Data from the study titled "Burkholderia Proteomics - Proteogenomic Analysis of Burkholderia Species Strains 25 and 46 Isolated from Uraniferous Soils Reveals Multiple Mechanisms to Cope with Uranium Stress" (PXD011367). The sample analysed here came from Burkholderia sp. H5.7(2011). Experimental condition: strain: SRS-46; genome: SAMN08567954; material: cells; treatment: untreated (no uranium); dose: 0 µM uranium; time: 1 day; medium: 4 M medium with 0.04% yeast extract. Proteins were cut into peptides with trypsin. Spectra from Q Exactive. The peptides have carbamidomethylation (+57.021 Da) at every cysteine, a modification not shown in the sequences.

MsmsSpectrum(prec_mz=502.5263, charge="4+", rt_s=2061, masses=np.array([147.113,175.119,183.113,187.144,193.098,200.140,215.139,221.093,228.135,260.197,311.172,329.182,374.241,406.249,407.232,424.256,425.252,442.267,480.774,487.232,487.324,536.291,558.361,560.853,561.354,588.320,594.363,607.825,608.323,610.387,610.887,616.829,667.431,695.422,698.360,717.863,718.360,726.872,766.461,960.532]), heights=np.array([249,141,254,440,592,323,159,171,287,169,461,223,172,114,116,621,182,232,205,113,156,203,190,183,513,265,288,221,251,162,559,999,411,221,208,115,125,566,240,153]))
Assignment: QVTIIGYGSQGHAHALNLK, probability 0.99
Theoretical neutral mass: 2006.0698 Da; Intensity explained: 76%; Bonds covered: 15 of 18; Observed mass: 2006.076 Da; Order taken from the database: Q1-V2, S9-Q10, G11-H12
Fragment annotation: 147.113 y(1), 187.144 internal-TI-CO, 193.098 internal-GY-CO, 200.140 a(2), 215.139 internal-TI, 221.093 internal-GY, 228.135 b(2), 260.197 y(2), 311.172 b(3)-H2O, 329.182 b(3), 374.241 y(3), 424.256 b(4)-H2O, 442.267 b(4), 480.774 y(9)²⁺, 487.324 y(4), 536.291 y(10)-NH3²⁺, 558.361 y(5), 588.320 y(11)²⁺, 594.363 b(6)-H2O, 607.825 y(12)-H2O²⁺, 608.323 y(12)-NH3²⁺, 616.829 y(12)²⁺, 695.422 y(6), 698.360 y(13)²⁺, 717.863 y(14)-H2O²⁺, 718.360 y(14)-NH3²⁺, 726.872 y(14)²⁺, 766.461 y(7), 960.532 y(9)